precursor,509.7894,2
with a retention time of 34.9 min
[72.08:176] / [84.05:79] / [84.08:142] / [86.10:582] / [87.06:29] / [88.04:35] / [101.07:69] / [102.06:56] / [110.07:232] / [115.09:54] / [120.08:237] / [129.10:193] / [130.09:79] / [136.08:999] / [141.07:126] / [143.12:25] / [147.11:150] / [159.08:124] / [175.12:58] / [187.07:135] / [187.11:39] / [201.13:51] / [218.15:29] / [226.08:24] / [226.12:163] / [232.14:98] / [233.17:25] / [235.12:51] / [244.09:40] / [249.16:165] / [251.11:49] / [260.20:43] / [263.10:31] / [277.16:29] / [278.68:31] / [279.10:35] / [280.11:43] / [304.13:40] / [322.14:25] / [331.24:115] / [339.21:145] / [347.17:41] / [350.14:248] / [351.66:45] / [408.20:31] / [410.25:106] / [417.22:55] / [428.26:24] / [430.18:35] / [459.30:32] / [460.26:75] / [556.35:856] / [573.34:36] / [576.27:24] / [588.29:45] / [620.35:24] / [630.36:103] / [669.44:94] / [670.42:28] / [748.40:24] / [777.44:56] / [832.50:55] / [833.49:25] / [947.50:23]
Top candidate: ADYIPQLAK (prob. 0.99)
PTMs: none; Formula: C47H75N11O14; Precursor error: +14.5 ppm; Intensity explained: 69%; Protein: Glutaminase kidney isoform, mitochondrial (GLS, O94925); Location: 247-255; Peptide ends: one end was not made by the enzyme; Order not fixed by the main ion series: A1-D2
Fragment ions:
Imm-Q-17: 84.05
Imm-K-17: 84.08
Imm-L/I: 86.10
Imm-D: 88.04
Imm-Q: 101.07
y1-18: 129.10
y1-17: 130.09
Imm-Y: 136.08
y1: 147.11
a2: 159.08
b2: 187.07
y2-17: 201.13
y2: 218.15
internal-PQ: 226.12
internal-YI-28: 249.16
internal-DY-28: 251.11
internal-YI: 277.16
y5^2+: 278.68
internal-DY: 279.10
a3: 322.14
y3: 331.24
internal-IPQ: 339.21
b3: 350.14
internal-PQLA: 410.25
y4: 459.30
y5: 556.35
y6: 669.44
y7: 832.50

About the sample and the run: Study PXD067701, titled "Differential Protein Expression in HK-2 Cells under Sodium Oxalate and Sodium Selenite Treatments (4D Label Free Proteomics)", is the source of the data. The sample material stems from Homo sapiens. Sample conditions: strain: HK-2; material: cells. Digestion protease: trypsin. Fragmentation was carried out by HCD, with Q Exactive as the instrument.